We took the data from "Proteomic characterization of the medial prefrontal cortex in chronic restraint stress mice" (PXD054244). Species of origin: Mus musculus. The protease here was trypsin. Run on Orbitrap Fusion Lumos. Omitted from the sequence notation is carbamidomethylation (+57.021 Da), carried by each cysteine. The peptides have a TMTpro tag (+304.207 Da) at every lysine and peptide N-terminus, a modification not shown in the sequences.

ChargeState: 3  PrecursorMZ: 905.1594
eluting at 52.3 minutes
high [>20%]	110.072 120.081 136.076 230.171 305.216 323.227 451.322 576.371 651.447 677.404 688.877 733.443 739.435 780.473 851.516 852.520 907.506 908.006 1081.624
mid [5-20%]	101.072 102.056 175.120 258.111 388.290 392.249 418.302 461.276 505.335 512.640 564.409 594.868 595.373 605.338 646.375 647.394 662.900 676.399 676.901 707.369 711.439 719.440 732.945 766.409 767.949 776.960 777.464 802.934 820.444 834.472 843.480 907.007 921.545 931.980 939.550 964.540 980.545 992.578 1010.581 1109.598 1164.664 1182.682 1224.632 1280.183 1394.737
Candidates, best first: {"SLAYLSAATHGLDEEAESLK": "firm"}
Modified residues: only the fixed ones; Monoisotopic mass: 2712.4467 Da; Precursor mass error: +3.6 ppm; Share of listed intensity explained: 56%; Observed mass: 2712.456 Da; Order not shown by the fragments: none
Peak assignments: 102.056 = imm(E) | 110.072 = imm(H) | 136.076 = imm(Y) | 305.216 = cleaved tag | 392.249 = b1 | 451.322 = y1 | 461.276 = LAYL internal | 505.335 = b2 | 564.409 = y2 | 576.371 = b3 | 651.447 = y3 | 688.877 = b11(2+) | 711.439 = a4 | 739.435 = b4 | 766.409 = y11(2+) | 780.473 = y4 | 802.934 = b13(2+) | 851.516 = y5 | 852.520 = b5 | 921.545 = b6-H2O | 931.980 = b15(2+) | 939.550 = b6 | 980.545 = y6 | 992.578 = b7-H2O | 1010.581 = b7 | 1081.624 = b8 | 1109.598 = y7 | 1164.664 = b9-H2O | 1182.682 = b9 | 1224.632 = y8 | 1394.737 = y10